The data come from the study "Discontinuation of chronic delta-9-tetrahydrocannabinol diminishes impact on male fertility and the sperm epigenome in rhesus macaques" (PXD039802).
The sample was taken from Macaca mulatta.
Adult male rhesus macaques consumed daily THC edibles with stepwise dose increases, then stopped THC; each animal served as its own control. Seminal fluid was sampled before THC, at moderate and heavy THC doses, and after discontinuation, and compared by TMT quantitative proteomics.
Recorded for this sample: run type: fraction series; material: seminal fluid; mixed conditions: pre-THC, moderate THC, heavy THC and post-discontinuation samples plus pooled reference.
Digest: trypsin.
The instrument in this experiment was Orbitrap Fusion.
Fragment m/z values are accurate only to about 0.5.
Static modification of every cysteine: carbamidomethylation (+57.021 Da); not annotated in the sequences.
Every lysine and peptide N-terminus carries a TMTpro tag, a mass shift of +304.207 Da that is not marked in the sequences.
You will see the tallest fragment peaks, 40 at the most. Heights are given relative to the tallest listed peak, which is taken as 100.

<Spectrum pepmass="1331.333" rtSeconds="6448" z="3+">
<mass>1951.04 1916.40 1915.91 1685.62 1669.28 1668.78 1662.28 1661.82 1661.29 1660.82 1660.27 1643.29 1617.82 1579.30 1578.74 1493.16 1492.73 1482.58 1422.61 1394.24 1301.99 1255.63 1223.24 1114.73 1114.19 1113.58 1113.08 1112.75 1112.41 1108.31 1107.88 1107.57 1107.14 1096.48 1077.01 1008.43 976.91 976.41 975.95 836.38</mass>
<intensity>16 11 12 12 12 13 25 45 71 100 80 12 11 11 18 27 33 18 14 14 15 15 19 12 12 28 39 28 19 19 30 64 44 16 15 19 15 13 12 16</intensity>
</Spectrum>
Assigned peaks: 1951.04 = y13 | 975.95 = y13++ | 1255.63 = y19++ | 1492.73 = y23++ | 1578.74 = y25++ | 836.38 = b5 | 1008.43 = b7 | 1482.58 = b11
Putative peptide: LESSDGDGAWCPAGSVFPKEEEYLQVDLQR isolated at M+1
ID confidence: 0.40
Precursor neutral mass: 3990.977 Da (M+1 peak)